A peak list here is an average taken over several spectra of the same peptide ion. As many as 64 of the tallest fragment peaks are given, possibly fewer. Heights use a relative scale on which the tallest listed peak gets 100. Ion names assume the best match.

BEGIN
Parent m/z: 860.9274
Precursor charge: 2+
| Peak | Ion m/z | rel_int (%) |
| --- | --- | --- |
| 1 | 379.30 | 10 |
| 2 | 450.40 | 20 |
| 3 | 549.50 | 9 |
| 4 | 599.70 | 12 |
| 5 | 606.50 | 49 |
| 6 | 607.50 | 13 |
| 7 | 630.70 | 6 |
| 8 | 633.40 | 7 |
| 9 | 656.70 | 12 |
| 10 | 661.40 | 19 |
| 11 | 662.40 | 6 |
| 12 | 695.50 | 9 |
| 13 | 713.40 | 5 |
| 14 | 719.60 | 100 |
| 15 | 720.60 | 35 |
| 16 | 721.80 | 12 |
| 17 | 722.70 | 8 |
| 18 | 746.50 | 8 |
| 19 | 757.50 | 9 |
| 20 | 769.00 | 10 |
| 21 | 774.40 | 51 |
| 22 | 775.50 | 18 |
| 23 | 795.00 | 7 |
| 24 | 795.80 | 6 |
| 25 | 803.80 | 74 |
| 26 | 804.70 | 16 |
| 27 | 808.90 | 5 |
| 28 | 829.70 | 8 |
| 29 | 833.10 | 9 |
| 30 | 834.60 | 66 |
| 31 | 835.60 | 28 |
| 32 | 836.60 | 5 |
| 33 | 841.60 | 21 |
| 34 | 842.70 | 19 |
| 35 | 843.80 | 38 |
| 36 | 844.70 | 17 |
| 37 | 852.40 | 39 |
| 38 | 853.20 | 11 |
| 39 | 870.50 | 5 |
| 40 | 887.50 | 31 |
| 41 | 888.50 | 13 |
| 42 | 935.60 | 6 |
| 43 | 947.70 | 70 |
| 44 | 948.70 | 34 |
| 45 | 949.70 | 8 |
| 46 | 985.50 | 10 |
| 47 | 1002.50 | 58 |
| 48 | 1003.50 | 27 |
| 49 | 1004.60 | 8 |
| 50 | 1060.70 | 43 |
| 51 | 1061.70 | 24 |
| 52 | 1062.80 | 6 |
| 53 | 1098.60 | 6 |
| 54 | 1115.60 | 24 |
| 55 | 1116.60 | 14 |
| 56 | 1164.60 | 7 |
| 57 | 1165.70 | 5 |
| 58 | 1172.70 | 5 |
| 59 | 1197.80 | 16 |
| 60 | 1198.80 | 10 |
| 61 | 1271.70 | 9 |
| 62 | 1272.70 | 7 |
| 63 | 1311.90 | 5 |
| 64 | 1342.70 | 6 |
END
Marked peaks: {"379.30": "y3 +GFR", "450.40": "y4 +A", "549.50": "y5 +V", "606.50": "y6 +G", "719.60": "y7 +I", "834.60": "y8 +D", "947.70": "y9 +I", "1060.70": "y10 +L", "1197.80": "y11 +H", "599.70": "y11(2+)", "1311.90": "y12 +N", "656.70": "y12(2+)", "803.80": "y14(2+) +YM", "661.40": "b5", "774.40": "b6 +L", "887.50": "b7 +I", "1002.50": "b8 +D", "1115.60": "b9 +I", "1172.70": "b10 +G", "1271.70": "b11 +V", "1342.70": "b12 +A", "757.50": "b6-17", "870.50": "b7-17", "985.50": "b8-17", "1098.60": "b9-17", "633.40": "a5", "746.50": "a6", "852.40": "prec-18(2+)", "607.50": "y6 isotope", "662.40": "b5 isotope", "720.60": "y7 isotope", "775.50": "b6 isotope", "835.60": "y8 isotope", "888.50": "b7 isotope", "948.70": "y9 isotope", "1003.50": "b8 isotope", "1061.70": "y10 isotope", "1116.60": "b9 isotope", "1198.80": "y11 isotope", "1272.70": "b11 isotope"}
Best hit: DYMNHLIDIGVAGFR (high, 99%)
Modifications: none
Calculated monoisotopic mass: 1719.8403 Da
Backbone bonds with an ion: 11 of 14

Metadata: Species: Rattus norvegicus. Peptides were fragmented with CID. Fragment masses are of low resolution, good to about 0.5 m/z.